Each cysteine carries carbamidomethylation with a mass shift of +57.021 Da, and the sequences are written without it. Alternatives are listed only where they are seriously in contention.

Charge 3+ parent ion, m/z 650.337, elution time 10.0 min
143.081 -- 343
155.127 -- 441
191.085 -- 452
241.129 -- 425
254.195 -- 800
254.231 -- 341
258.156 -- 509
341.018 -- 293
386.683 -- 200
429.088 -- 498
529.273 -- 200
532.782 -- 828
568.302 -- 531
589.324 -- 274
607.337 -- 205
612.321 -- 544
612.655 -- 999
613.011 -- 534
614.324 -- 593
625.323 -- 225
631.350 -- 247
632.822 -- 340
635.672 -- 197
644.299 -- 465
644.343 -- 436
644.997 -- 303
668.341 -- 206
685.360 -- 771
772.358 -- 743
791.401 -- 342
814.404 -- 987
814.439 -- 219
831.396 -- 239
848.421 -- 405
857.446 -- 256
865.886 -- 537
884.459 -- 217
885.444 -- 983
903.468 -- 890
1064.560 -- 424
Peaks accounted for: no assignments
Best hit: no confident match
Measured neutral mass: 1947.989 Da

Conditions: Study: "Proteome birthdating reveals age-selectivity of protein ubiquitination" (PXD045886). The sample originates from Homo sapiens. Recorded for this sample: treatment: vehicle (DMSO). Protease for the digest: trypsin. Tandem mass spectra were obtained on Orbitrap Fusion Lumos by means of HCD fragmentation.